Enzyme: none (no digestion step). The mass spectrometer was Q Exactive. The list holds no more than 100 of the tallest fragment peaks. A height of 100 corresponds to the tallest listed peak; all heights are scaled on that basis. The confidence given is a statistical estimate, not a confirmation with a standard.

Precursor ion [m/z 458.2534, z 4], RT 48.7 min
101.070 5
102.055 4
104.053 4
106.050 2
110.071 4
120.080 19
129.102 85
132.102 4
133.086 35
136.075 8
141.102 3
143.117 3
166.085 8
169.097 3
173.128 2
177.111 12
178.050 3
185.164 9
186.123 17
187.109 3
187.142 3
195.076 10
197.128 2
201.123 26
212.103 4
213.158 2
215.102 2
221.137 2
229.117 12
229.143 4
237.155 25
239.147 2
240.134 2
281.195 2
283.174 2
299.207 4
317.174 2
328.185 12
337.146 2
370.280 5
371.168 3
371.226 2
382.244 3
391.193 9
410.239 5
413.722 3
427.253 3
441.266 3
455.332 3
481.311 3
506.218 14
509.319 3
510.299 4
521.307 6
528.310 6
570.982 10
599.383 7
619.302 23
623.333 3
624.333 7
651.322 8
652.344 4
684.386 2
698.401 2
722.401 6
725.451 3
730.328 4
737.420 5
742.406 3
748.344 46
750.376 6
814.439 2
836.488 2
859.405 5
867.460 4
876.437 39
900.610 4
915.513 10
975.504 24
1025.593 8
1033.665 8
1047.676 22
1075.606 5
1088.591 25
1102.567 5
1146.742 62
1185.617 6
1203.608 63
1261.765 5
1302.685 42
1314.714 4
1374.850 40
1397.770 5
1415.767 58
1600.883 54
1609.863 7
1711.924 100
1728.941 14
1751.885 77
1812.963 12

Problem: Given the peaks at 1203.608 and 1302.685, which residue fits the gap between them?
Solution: For a gap of 99.077, the match is valine (V), with residue mass 99.068.

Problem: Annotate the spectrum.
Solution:
391.193: y_3 +RDT
506.218: y_4 +D
619.302: y_5 +L
748.344: y_6 +E
876.437: y_7 +K
975.504: y_8 +V
1088.591: y_9 +L
1203.608: y_10 +D
1302.685: y_11 +V
1415.767: y_12 +I
1600.883: y_14 +GK
1728.941: y_15 +Q
528.310: b_5
742.406: b_7 +VD
570.982: b_15+++
102.055: y_1-H2O
730.328: y_6-H2O
859.405: y_7-NH3
1711.924: y_15-NH3
212.103: b_2-H2O
510.299: b_5-H2O
185.164: int. IV-CO
186.123: int. GK
187.109: int. VD-CO
201.123: int. DL-CO
213.158: int. IV
215.102: int. VD
229.117: int. DL
299.207: int. GKI
328.185: int. IVD
371.226: int. KEL
427.253: int. VDLV
441.266: int. IVDL
101.070: immonium Q

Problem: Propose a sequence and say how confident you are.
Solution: {"TQGKIVDLVKELDRDT": 0.99}

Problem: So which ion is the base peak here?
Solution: The ion y_15-NH3 accounts for m/z 1711.924: the last 15 residues (QGKIVDLVKELDRDT), charge 1+ after loss of ammonia.